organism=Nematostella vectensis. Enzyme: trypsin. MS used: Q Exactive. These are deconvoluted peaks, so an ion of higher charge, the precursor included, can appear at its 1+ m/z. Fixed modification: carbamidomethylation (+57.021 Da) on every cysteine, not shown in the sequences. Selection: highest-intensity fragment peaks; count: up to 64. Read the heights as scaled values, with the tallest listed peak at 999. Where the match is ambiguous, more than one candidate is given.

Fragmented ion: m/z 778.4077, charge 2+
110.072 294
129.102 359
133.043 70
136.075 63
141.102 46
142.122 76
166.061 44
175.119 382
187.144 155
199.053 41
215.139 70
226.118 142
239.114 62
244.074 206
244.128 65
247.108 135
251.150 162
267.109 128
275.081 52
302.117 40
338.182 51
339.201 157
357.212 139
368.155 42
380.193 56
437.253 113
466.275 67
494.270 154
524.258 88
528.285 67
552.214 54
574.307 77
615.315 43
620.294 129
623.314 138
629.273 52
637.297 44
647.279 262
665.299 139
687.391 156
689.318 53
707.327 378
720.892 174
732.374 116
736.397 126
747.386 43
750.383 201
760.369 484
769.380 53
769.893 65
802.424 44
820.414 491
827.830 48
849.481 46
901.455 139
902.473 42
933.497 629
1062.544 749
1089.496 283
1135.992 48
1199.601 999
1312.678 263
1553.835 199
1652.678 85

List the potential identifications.
DKLHEILSATGTDR
Conf.: 99%

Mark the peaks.
110.072 imm H, 175.119 y(1), 226.118 b(2)-H2O, 239.114 internal HE-CO, 244.128 b(2), 251.150 internal LH, 267.109 internal HE, 339.201 b(3)-H2O, 357.212 b(3), 380.193 internal LHE, 466.275 a(4), 494.270 b(4), 574.307 b(11)-H2O²⁺, 620.294 y(6), 623.314 b(5), 689.318 y(7)-H2O, 707.327 y(7), 720.892 y(13)²⁺, 736.397 b(6), 769.893 precursor-NH3²⁺, 820.414 y(8), 849.481 b(7), 933.497 y(9), 1062.544 y(10), 1199.601 y(11), 1312.678 y(12)

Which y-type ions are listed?
y1, y6, y7, y8, y9, y10, y11, y12 and y13.

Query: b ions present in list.
b2, b3, b4, b5, b6 and b7.

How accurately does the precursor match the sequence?
We calculate m/z 778.4074, so the error is +0.4 ppm.